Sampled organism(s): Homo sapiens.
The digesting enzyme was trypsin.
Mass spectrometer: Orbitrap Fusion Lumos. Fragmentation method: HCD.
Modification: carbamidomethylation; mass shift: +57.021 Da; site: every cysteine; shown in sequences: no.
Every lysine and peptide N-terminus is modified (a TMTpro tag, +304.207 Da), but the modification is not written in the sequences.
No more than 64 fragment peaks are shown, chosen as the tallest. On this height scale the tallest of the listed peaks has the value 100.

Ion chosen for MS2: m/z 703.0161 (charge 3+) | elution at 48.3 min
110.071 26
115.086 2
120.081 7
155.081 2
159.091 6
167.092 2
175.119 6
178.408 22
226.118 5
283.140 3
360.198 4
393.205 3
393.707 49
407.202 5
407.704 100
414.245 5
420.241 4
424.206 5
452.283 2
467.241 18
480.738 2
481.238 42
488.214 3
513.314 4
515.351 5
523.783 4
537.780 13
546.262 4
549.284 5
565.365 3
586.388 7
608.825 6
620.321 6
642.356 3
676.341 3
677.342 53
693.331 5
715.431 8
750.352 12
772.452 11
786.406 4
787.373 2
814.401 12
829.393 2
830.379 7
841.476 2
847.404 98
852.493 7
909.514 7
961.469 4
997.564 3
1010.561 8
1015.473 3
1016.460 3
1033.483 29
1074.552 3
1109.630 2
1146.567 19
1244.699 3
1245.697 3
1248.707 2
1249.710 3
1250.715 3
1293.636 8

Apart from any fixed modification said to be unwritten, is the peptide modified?
No, none.

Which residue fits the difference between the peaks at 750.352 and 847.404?
It works out to 97.052, which fits proline (P) (residue mass 97.053).

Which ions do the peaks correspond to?
y1 +R = 175.119 | y3 +NA = 360.198 | y5 +GE = 546.262 | y6 +F = 693.331 | y7 +G = 750.352 | y8 +P = 847.404 | y8²⁺ = 424.206 | y9 +W = 1033.483 | y10 +L = 1146.567 | y11 +F = 1293.636 | b1 +D = 420.241 | b2 +E = 549.284 | b3 +A = 620.321 | b4 +G = 677.342 | b5 +H = 814.401 | b5²⁺ = 407.704 | b6 +F = 961.469 | b6²⁺ = 481.238 | b7 +L = 1074.552 | b7²⁺ = 537.780 | y8-H2O = 829.393 | y8-NH3 = 830.379 | y9-H2O = 1015.473 | y9-NH3 = 1016.460 | a5 = 786.406 | internal-PG = 155.081 | internal-PGFGE = 488.214 | immonium H = 110.071 | immonium F = 120.081 | immonium W = 159.091

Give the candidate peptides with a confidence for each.
DEAGHFLWPGFGENAR
ID confidence: very high
Not ruled out: none in contention